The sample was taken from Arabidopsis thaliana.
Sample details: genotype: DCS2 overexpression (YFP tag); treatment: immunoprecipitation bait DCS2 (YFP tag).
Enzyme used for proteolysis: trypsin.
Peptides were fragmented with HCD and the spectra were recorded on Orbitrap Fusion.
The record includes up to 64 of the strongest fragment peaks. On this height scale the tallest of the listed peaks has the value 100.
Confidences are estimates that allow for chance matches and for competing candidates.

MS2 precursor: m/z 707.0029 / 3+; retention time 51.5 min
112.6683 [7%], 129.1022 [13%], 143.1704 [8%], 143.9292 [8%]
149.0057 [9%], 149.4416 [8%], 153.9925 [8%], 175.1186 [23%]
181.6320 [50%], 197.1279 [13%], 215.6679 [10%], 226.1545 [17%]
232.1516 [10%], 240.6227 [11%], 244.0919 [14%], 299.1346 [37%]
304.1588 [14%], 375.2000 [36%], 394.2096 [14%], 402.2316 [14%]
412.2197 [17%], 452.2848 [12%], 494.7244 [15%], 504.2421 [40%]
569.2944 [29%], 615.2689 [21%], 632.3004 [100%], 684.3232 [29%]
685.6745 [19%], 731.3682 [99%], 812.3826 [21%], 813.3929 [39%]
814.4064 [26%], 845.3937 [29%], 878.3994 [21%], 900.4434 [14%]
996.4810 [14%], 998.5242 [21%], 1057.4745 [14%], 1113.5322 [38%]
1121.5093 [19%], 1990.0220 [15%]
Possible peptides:
1. GASTLPKDEVDQM(ox)VQEAER | confident
Modified residues: oxidation on M13; Molecular formula: C86H143N25O35S; Monoisotopic mass: 2117.9899 Da; Precursor error: -1.4 ppm; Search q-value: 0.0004
Ion assignments: {"632.3004": "y5", "731.3682": "y6", "504.2421": "y4", "813.3929": "y14-CH4SO++", "1113.5322": "b11", "299.1346": "b4-H2O", "375.2000": "y3", "845.3937": "y14++", "684.3232": "internal-PKDEVD", "569.2944": "internal-PKDEV", "814.4064": "y7-CH4SO", "175.1186": "y1", "615.2689": "y5-NH3", "998.5242": "b10", "878.3994": "y7", "1121.5093": "y9", "685.6745": "prec-CH4SO+++", "412.2197": "b5-H2O", "226.1545": "internal-PK", "494.7244": "y8-H2O++", "244.0919": "internal-DQ", "304.1588": "y2"}